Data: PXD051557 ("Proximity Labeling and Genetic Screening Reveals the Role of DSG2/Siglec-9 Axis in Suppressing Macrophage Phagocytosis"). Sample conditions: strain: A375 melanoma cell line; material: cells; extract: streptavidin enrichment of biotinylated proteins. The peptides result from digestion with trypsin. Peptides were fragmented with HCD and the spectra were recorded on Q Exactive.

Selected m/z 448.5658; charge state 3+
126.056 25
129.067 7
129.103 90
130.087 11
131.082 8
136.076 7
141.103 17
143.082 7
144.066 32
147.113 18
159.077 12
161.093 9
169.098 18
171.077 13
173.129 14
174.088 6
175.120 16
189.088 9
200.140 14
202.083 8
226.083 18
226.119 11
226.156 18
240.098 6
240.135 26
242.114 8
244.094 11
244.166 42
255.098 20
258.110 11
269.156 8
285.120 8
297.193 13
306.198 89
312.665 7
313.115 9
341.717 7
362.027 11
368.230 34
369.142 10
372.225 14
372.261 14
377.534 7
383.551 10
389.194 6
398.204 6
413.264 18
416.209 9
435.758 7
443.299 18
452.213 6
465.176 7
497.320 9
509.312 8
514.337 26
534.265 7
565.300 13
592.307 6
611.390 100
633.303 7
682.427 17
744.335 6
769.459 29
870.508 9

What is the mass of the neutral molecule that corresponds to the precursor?
In daltons, 1342.676, from (m/z − 1.00728) × 3.

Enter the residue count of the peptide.
A total of 13 residues.

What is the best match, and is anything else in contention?
[Acetyl]-TENSTSAPAAKPK
Match probability: 0.99

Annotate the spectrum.
129.103 y1-H2O; 130.087 y1-NH3; 131.082 int SA-CO; 141.103 int AP-CO; 143.082 int AA; 144.066 b1; 147.113 y1; 159.077 int SA; 161.093 int ST-CO; 169.098 int AP; 171.077 int ST-H2O; 174.088 int NS-CO; 189.088 int ST; 200.140 int AK; 202.083 int NS; 226.083 int EN-H2O; 226.156 y2-H2O; 240.135 int APA; 244.094 int EN; 244.166 y2; 255.098 b2-H2O; 297.193 int AKP; 306.198 y6²⁺; 341.717 y7²⁺; 368.230 int PAAK; 369.142 b3-H2O; 372.261 y3; 435.758 y9²⁺; 443.299 y4; 514.337 y5; 592.307 y12-NH3²⁺; 611.390 y6; 682.427 y7; 769.459 y8; 870.508 y9

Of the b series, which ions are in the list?
b1.